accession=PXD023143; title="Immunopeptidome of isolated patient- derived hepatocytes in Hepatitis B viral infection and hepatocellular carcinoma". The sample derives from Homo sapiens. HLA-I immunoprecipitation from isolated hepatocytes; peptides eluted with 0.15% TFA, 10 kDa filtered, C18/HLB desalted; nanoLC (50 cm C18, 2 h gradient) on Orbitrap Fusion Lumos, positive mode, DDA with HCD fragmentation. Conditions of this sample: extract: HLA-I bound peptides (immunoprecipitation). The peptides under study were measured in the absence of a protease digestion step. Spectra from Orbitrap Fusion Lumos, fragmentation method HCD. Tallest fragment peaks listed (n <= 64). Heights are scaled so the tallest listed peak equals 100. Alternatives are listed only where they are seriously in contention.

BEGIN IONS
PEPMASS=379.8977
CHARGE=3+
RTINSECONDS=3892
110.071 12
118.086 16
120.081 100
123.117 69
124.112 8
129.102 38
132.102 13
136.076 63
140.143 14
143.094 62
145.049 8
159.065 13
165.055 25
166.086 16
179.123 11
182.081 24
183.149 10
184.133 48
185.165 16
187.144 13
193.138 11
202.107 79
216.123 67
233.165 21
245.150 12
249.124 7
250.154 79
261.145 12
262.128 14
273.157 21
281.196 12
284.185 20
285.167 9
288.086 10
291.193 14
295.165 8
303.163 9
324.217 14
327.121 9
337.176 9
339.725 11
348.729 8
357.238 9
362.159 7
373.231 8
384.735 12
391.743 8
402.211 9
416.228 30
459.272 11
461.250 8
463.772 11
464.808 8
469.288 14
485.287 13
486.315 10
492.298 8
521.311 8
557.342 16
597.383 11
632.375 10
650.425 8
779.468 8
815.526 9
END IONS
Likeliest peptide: RQALKVIFY (99%)
Modifications: none
Precursor error: +0.6 ppm
Share of listed intensity explained: 19%
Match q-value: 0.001
From protein: Phosphatidylinositol 3,4,5-trisphosphate-dependent Rac exchanger 1 protein (PREX1, Q8TCU6)
Fragment matches: 120.081: imm(F), 136.076: imm(Y), 182.081: y1+, 285.167: b2+, 339.725: b6-H2O++, 348.729: b6++, 391.743: y6++, 469.288: b4+, 597.383: b5+